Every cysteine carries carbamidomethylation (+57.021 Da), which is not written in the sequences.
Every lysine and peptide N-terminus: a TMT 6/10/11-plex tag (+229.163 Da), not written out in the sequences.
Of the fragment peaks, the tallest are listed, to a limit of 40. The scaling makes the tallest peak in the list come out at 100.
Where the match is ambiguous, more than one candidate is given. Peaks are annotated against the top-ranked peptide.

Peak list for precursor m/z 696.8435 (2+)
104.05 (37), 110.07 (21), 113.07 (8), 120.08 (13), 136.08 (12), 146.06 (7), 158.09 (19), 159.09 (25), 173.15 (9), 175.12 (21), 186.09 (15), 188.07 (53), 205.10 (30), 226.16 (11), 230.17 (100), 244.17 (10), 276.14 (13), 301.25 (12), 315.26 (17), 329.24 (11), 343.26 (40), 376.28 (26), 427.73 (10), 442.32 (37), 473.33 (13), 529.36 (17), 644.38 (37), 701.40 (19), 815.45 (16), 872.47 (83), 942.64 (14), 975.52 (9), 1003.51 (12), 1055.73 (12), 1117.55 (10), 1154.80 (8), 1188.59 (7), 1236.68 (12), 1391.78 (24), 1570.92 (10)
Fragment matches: 104.05 (immonium M); 158.09 (int NA-CO); 159.09 (immonium W); 186.09 (int NA); 205.10 (y1); 230.17 (cleaved tag); 276.14 (y2); 315.26 (a1); 343.26 (b1); 442.32 (b2); 529.36 (b3); 644.38 (b4); 701.40 (b5); 815.45 (b6); 872.47 (b7); 975.52 (a8); 1003.51 (b8); 1117.55 (b9); 1188.59 (b10)
ID: IVSDGNGMNAW, probability 0.99
Mods: only the fixed ones | Chemical formula: C57[13C]4H94N15[15N]O19S | Calculated monoisotopic mass: 1391.6706 Da | Precursor mass error: +1.3 ppm | Explained intensity: 63% | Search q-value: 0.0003 | Peptide ends: one end was not made by the enzyme | Stretches of unproven order: none

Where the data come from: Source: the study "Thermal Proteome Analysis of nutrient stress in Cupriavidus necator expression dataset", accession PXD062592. The specimen is from Cupriavidus necator H16. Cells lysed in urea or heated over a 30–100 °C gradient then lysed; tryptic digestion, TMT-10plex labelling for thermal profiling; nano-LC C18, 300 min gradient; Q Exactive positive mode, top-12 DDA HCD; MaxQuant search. The sample: strain: H16; material: cells. The protein sample was treated with trypsin for digestion. Instrument for these spectra: Q Exactive. Multiply charged fragments may be listed at their singly charged m/z, since the data were charge-deconvoluted.